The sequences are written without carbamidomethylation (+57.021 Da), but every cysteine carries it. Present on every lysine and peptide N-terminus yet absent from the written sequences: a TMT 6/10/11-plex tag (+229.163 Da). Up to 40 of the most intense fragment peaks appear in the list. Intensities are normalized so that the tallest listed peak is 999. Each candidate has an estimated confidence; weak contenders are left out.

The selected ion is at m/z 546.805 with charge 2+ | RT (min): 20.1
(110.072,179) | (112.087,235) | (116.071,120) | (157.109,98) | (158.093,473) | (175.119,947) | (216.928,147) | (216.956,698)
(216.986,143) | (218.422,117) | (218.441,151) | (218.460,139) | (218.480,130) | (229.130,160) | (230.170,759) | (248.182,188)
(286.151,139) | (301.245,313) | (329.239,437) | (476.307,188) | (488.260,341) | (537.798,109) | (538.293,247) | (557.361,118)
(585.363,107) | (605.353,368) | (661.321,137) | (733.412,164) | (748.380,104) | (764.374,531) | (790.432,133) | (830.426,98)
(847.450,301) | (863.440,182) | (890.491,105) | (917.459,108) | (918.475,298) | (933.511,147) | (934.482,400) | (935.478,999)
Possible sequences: {"VFEQGGAR": "very strong, 99%"}
Molecular formula: C45[13C]4H78N13[15N]O14; Residues the ladder does not order: none
Peak assignments: 112.087 [imm R-NH3], 157.109 [y1-H2O], 158.093 [y1-NH3], 175.119 [y1], 229.130 [y2-NH3], 230.170 [intact tag], 286.151 [y3-NH3], 301.245 [a1], 329.239 [b1], 476.307 [b2], 488.260 [y5], 537.798 [precursor-H2O++], 538.293 [precursor-NH3++], 605.353 [b3], 733.412 [b4], 764.374 [y7], 790.432 [b5], 830.426 [b6-NH3], 847.450 [b6]

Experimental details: The sample was taken from Rattus norvegicus. Sample details: material: adenohypophysis; multiplexed conditions: negative control and GnRH (gonadorelin) treated. The proteins underwent trypsin digestion. Spectra from Q Exactive HF, fragmentation method HCD.